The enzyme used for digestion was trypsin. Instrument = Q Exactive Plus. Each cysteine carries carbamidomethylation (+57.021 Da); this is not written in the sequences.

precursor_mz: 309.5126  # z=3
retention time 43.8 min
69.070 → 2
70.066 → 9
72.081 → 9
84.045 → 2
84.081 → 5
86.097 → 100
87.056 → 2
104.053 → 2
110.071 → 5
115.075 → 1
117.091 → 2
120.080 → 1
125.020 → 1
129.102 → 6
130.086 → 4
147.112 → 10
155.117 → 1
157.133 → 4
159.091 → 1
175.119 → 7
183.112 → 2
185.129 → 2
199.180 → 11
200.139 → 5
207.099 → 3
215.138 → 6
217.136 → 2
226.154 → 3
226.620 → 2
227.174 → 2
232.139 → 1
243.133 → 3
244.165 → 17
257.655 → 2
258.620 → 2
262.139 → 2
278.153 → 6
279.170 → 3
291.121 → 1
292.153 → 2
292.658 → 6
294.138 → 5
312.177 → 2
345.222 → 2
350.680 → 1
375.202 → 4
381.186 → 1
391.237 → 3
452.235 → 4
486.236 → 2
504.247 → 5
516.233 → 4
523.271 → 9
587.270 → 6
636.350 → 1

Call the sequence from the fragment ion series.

The precursor ion at m/z 309.5126 carries charge 3+, so its neutral mass is 925.516 Da.

With water plus a proton (19.018) as the starting point, the y ladder from the C-terminus reads:
y1 175.119: +156.101 = R
y2 312.177: +137.058 = H
y4 516.233: +204.056 = a gap (could be G + M(+15.99), in either order)
y5 587.270: +71.037 = A
Delta (MH+ - last y): 339.25 = an unassigned stretch

Reading, N- to C-terminus: {339.25}A{204.056}HR (unresolved stretches are given as masses).

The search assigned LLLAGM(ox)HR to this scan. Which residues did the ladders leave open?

Gap 339.25 -> LLL (339.252)
Gap 204.056 -> GM(ox) (204.057)
The peptide's calculated mass is 925.517 Da.

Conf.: very high
Assigned peaks: y1+ 175.119 | y2+ 312.177 | y4+ 516.233 | y4++ 258.620 | y5+ 587.270 | y5++ 294.138 | y6++ 350.680 | b2+ 227.174 | y4-CH4SO+ 452.235 | y4-CH4SO++ 226.620 | y5-CH4SO+ 523.271 | y5-CH4SO++ 262.139 | a2+ 199.180 | internal-LA-CO 157.133 | internal-LA 185.129 | L/I immonium 86.097 | M immonium 104.053 | H immonium 110.071